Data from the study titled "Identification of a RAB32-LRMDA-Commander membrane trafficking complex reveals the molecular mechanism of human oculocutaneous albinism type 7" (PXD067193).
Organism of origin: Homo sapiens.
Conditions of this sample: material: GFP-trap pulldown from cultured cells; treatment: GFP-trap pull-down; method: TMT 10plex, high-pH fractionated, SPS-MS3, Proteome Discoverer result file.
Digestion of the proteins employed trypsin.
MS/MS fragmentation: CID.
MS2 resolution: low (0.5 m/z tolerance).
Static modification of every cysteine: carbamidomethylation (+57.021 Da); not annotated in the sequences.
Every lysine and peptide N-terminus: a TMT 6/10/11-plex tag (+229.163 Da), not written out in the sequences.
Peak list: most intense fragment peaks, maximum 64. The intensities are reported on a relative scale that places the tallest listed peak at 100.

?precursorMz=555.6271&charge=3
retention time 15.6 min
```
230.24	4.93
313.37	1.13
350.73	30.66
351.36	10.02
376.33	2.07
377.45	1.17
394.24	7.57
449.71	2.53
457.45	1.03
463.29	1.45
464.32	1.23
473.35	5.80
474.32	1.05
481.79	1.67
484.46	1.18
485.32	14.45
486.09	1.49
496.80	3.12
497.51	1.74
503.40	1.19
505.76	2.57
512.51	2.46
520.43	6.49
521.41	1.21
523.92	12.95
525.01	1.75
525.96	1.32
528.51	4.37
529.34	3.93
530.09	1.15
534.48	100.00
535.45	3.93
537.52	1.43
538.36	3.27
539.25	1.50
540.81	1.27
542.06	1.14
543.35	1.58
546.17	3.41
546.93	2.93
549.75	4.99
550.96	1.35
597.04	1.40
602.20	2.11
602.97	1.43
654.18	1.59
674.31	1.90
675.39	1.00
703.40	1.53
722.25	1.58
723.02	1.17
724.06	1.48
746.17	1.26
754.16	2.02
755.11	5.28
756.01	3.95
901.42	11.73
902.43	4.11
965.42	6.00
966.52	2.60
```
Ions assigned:
376.33 → y1
473.35 → y2
350.73 → y4²⁺
965.42 → b6
549.75 → precursor-H2O³⁺
474.32 → y2 isotope
966.52 → b6 isotope
Interpretation: ESQEM(ox)DARPK, probability 0.95
Modified residues: oxidation on M5
Calculated monoisotopic mass: 1663.8605 Da
Mass error: -0.6 ppm
Bonds covered: 3 of 9
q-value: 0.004
Protein: Adaptin ear-binding coat-associated protein 1 (NECAP1, Q8NC96)
Organism: Homo sapiens
Measured neutral mass: 1663.859 Da